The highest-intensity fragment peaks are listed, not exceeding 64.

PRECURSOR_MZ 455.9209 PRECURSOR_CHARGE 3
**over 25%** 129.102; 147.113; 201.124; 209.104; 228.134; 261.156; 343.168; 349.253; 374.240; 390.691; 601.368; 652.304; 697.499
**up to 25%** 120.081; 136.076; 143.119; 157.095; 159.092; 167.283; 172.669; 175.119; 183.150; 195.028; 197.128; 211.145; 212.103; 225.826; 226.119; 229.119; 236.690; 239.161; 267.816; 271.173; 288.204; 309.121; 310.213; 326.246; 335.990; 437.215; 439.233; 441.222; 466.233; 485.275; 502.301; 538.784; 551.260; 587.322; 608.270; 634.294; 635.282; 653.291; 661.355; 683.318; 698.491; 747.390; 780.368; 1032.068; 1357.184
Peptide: DIAHNTIVQINK, probability 0.50; alternatively DIAHNTIVQLNK, probability 0.50
Leucine and isoleucine cannot be told apart here.
Neutral mass: 1364.741 Da
What each peak is under the best match:
| m/z | ion |
|---|---|
| 201.124 | a2 |
| 601.368 | y5 |
| 652.304 | b6 |
| 129.102 | y1-18 |
| 374.240 | y3 |
| 261.156 | y2 |
| 147.113 | y1 |
| 634.294 | b6-18 |
| 502.301 | y4 |
| 485.275 | y4-17 |
| 437.215 | b4 |
| 551.260 | b5 |
| 635.282 | b6-17 |
| 229.119 | b2 |

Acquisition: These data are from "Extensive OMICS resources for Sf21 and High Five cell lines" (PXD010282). Organisms in this study: Spodoptera frugiperda and Trichoplusia ni. Experimental condition: strain: High Five; material: cells; extract: tryptic peptides, high pH reversed-phase prefractionated; method: MaxQuant Andromeda peak list, HCD FTMS. The digesting enzyme was trypsin. Note that fragments of known charge are reported as if singly charged.